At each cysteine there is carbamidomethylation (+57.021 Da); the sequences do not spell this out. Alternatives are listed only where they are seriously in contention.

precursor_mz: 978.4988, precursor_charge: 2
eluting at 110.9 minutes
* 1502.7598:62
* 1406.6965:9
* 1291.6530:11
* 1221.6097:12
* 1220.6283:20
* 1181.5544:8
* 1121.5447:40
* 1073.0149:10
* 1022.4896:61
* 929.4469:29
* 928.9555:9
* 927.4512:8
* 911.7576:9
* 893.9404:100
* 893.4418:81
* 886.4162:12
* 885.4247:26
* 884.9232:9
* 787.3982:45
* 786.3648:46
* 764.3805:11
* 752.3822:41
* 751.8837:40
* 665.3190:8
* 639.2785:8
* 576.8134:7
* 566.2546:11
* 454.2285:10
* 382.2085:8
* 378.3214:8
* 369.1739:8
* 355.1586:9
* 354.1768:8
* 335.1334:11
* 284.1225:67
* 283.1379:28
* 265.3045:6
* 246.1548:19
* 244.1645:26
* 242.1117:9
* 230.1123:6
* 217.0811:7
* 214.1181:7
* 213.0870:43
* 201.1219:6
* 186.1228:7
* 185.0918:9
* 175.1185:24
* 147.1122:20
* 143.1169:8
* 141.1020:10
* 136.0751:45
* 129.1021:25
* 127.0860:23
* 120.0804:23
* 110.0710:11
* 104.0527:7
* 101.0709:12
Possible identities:
- VAPDAPNAVVHVSCGHVAR - 0.99
Modified residues: only the fixed ones | Chemical formula: C83H134N28O25S | Error: +1.8 ppm | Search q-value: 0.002
Matched peaks: imm(H) 110.0710; a2 143.1169; y1 175.1185; int. PD-CO 185.0918; int. PD 213.0870; y2 246.1548; int. APN 283.1379; int. APD 284.1225; int. APNA 354.1768; int. APDA 355.1586; int. PNAV 382.2085; b5 454.2285; int. PDAPNA 566.2546; b12-H2O^2 576.8134; b7 665.3190; y14^2 751.8837; y14^2+i 752.3822; y7 786.3648; y15^2 787.3982; y17-NH3^2 884.9232; y8 885.4247; y17^2 893.4418; y17^2+i 893.9404; y18^2 928.9555; y9 1022.4896; y10 1121.5447; y11 1220.6283; y12 1291.6530; y14 1502.7598

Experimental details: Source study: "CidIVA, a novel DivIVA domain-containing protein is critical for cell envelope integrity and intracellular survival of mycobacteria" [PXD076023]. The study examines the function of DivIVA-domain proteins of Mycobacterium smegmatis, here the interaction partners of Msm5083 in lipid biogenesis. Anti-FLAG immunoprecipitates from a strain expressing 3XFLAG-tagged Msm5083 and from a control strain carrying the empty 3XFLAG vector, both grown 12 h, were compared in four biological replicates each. Sample details: organism: Mycobacterium smegmatis; material: cell lysate immunoprecipitate; treatment: anti-FLAG pull-down; time: 12 h growth. Protein cleavage by trypsin. Which instrument and fragmentation? orbitrap and HCD.